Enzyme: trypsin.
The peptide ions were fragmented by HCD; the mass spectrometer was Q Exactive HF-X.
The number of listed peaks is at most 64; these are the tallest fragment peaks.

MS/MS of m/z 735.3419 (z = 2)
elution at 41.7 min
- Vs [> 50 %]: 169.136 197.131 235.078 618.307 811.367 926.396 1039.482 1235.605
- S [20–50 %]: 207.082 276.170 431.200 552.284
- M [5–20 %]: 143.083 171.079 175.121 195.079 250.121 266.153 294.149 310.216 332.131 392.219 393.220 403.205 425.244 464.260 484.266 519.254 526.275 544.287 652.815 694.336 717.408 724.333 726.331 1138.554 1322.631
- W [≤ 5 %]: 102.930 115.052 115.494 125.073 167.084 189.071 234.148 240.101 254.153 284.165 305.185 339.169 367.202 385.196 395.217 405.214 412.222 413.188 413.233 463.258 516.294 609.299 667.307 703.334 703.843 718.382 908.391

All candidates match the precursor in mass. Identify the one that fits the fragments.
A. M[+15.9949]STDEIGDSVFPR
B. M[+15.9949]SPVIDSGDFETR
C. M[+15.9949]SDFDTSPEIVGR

B fits best.

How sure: 99%
Interpreted peaks:
175.121: y1+
276.170: y2+
405.214: y3+
552.284: y4+
667.307: y5+
724.333: y6+
811.367: y7+
926.396: y8+
1039.482: y9+
1138.554: y10+
1235.605: y11+
618.307: y11++
1322.631: y12+
235.078: b2+
332.131: b3+
431.200: b4+
544.287: b5+
908.391: y8-H2O+
609.299: y11-H2O++
652.815: y12-H2O++
171.079: b2-CH4SO+
367.202: b4-CH4SO+
413.188: b4-H2O+
526.275: b5-H2O+
207.082: a2+
403.205: a4+
516.294: a5+
726.331: p-H2O++
169.136: PV-CO internal
197.131: PV internal
266.153: SPV-H2O internal
284.165: SPV internal
310.216: PVI internal
425.244: PVID internal